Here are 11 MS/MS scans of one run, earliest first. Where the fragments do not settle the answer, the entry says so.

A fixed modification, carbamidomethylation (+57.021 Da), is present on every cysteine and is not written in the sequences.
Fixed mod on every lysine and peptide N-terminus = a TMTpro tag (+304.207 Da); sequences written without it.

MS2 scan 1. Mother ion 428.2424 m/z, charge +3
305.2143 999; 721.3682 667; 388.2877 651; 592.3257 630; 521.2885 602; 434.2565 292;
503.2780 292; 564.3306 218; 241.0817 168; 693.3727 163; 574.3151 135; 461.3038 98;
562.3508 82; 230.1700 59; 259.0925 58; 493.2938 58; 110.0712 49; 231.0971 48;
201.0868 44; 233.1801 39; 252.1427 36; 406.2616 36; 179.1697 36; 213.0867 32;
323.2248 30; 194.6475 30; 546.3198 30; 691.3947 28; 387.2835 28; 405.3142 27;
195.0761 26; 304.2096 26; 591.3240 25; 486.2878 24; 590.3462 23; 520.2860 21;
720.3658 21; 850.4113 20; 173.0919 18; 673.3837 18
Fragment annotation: -
ID: unassigned
Measured neutral mass: 1281.705 Da

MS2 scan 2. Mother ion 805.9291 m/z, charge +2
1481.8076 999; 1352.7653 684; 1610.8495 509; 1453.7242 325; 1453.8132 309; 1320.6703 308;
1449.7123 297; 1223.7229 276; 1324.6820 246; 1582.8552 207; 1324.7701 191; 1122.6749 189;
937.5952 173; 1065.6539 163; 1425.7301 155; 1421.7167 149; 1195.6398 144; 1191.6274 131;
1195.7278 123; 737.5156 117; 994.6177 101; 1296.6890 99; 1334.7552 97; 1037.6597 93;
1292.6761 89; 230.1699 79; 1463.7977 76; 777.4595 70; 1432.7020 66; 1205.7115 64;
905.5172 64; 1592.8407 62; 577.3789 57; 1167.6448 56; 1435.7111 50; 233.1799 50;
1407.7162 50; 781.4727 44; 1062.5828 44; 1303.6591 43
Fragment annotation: -
ID: none found
Measured neutral mass: 1609.844 Da

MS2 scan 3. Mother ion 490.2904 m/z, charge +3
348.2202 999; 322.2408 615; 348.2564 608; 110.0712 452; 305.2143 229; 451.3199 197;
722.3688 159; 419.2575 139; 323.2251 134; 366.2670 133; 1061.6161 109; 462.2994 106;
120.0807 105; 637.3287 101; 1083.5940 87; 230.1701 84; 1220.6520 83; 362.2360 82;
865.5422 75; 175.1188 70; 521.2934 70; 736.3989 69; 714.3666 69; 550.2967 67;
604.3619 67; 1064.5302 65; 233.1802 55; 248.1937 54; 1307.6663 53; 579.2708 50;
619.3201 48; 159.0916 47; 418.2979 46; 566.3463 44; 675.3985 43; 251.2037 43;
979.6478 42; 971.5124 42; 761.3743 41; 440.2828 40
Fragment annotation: -
ID: none found
Measured neutral mass: 1467.849 Da

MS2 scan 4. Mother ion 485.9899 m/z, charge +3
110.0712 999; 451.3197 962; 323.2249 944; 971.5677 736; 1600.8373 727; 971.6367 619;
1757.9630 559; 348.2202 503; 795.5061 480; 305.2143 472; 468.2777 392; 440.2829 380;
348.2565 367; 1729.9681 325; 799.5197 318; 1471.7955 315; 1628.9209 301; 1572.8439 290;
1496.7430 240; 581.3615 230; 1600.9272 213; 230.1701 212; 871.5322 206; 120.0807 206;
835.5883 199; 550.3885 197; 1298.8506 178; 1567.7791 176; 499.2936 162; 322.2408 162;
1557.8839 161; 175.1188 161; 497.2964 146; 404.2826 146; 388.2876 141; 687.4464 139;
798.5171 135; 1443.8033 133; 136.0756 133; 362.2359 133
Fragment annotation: -
ID: not identified
Measured neutral mass: 1454.948 Da

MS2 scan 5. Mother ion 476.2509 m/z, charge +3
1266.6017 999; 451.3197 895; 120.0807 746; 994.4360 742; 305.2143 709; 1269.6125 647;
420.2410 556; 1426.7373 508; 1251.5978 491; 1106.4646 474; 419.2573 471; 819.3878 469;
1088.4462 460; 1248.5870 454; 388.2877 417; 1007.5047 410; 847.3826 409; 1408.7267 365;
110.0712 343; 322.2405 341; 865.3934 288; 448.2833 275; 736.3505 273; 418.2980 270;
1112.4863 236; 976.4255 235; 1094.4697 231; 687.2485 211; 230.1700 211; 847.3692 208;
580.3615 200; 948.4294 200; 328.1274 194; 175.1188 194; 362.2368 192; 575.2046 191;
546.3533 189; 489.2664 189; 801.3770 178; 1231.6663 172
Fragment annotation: -
ID: no peptide assigned
Measured neutral mass: 1425.731 Da

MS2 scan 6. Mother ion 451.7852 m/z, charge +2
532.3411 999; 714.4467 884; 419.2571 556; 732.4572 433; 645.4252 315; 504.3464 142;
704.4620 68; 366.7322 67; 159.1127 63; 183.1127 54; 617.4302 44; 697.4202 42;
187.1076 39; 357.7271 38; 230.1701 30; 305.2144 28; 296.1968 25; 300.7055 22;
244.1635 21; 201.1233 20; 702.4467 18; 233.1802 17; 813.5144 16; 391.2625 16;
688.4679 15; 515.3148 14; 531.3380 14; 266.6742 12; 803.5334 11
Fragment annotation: -
ID: no confident match
Measured neutral mass: 901.556 Da

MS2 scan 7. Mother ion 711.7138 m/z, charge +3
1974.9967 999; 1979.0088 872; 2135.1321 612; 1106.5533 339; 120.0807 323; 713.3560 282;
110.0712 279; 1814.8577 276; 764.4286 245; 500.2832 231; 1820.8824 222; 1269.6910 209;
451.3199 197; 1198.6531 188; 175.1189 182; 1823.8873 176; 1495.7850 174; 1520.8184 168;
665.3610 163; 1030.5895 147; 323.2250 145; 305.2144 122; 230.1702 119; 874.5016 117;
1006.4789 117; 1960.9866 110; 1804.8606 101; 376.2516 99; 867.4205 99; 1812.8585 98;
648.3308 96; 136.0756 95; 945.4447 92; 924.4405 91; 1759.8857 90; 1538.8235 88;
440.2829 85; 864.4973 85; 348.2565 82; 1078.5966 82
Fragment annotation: -
ID: unknown
Measured neutral mass: 2132.120 Da

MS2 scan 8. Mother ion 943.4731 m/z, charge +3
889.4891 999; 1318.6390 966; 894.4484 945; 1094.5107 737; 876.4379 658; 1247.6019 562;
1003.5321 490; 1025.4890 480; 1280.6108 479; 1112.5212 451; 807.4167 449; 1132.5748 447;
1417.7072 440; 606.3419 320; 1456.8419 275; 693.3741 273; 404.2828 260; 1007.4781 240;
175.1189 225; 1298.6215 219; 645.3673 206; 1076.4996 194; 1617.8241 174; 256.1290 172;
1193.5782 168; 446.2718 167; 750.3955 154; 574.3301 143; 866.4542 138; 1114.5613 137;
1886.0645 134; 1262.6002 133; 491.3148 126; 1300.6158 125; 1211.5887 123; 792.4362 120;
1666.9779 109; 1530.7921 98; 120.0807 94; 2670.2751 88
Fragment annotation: -
ID: unidentified
Measured neutral mass: 2827.397 Da

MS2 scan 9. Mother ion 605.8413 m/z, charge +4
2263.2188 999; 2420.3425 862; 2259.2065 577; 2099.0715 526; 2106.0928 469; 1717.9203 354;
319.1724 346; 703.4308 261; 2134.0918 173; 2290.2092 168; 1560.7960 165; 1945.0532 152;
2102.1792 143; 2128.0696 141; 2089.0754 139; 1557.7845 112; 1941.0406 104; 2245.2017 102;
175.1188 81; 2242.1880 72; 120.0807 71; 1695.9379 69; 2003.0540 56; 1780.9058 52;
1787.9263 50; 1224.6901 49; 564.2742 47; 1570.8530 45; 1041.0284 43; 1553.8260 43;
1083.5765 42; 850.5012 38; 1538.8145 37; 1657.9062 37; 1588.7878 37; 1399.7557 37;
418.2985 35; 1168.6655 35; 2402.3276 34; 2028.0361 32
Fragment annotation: -
ID: no confident match
Measured neutral mass: 2419.336 Da

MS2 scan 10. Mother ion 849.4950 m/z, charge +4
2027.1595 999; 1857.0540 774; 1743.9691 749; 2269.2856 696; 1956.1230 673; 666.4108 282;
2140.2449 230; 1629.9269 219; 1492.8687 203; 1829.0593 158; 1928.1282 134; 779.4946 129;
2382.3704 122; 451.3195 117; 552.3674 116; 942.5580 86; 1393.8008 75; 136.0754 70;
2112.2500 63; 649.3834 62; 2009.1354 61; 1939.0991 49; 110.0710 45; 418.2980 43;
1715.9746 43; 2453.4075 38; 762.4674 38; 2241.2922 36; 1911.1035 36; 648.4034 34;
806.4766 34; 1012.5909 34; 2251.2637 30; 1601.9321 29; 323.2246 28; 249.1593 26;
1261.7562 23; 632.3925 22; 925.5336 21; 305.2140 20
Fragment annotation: -
ID: not identified
Measured neutral mass: 3393.951 Da

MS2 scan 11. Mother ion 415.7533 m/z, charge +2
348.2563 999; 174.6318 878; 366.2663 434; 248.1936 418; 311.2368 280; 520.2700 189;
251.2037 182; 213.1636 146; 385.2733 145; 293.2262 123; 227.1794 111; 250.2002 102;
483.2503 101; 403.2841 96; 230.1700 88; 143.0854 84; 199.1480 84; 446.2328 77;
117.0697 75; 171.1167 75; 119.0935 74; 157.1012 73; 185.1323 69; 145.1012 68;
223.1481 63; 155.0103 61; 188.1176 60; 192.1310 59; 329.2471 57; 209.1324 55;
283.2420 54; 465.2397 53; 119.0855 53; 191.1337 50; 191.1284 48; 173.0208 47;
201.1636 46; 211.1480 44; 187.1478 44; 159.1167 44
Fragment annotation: -
ID: no peptide assigned
Measured neutral mass: 829.492 Da

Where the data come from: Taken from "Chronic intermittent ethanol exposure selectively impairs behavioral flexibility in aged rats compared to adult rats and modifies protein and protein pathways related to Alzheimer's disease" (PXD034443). Organism: Rattus norvegicus. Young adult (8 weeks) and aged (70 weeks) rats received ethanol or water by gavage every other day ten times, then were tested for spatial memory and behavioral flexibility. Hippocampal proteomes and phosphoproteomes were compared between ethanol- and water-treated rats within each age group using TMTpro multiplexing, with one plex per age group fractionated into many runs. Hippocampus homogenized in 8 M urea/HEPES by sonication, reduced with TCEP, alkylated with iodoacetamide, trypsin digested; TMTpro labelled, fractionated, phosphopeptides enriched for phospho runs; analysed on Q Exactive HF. Sample conditions: material: hippocampus; time: aged (70 weeks old at start); tmt mix: ethanol gavage and water gavage rats; fraction: 22. The peptides result from digestion with trypsin. Recorded on Q Exactive HF.